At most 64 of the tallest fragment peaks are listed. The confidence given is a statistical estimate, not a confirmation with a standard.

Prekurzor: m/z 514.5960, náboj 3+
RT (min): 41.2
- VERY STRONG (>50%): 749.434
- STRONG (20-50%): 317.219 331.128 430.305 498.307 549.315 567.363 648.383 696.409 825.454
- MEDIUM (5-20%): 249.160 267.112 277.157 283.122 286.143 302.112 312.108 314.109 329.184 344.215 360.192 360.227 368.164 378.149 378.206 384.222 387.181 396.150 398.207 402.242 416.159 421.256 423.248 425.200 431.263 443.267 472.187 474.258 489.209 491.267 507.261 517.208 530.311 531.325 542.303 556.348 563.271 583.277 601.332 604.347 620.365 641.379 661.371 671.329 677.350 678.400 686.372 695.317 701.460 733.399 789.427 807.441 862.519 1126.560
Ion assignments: 317.219 (y3) | 329.184 (internal LTN) | 331.128 (internal TND) | 398.207 (b4-H2O) | 416.159 (internal NDW) | 421.256 (internal HLAV) | 430.305 (y4) | 517.208 (internal TNDW) | 567.363 (y5) | 671.329 (y11^2) | 678.400 (y6-H2O) | 696.409 (y6) | 807.441 (y7-H2O) | 825.454 (y7) | 1126.560 (y9)
Candidate: SLTNDWEEHLAVK
How sure: likely, 75%
Other contenders: SITNDWEEHLAVK [long shot, 25%]
Mass alone cannot separate the I and L versions.
Measured neutral mass: 1540.766 Da
Probably mixed in: LLRDYQELM[Oxidation]NVK/3 at m/z 513.28, with 360.227 (y3) | 498.307 (b4) | 507.261 (y4) | 661.371 (b5) | 789.427 (b6)

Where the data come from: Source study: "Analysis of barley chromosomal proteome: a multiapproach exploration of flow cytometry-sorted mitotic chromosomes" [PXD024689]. Sample source (organism): Hordeum vulgare. Formaldehyde-fixed flow-sorted chromosomes were decrosslinked by heat, DNA digested by nuclease, proteins digested with trypsin in-gel or in-solution, peptides fractionated by SCX or reversed-phase microgradient, then nanoLC-MS/MS on a maXis UHR-Q-TOF, top-5 data-dependent CID. Conditions of this sample: strain: Morex. Protein digestion was performed with trypsin. MS used: maXis.